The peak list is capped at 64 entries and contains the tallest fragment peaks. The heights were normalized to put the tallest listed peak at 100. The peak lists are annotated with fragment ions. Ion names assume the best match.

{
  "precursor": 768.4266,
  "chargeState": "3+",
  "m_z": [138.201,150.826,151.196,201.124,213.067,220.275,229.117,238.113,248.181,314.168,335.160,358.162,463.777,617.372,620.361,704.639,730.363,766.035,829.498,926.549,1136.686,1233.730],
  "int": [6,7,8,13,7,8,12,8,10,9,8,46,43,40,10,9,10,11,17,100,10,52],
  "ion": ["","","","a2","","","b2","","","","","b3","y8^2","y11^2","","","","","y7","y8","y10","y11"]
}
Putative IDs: {"DLEVLPSTSQPPIPPIPSLFR": "90%"}
PTMs: none; Chemical formula: C107H171N25O31; Precursor mass error: +0.3 ppm; Matched intensity: 75%; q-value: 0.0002; Order not fixed by the main ion series: D1-L2, V4-Q10, P12-I13, P15-R21

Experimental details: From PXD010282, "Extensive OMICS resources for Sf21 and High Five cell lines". Organisms in this study: Spodoptera frugiperda and Trichoplusia ni. Sample conditions: strain: High Five; material: cells; extract: tryptic peptides, high pH reversed-phase prefractionated; method: MaxQuant Andromeda peak list, HCD FTMS. The proteins were cleaved with trypsin. The peak lists were processed by MaxQuant, which moves fragments of known charge to their 1+ m/z.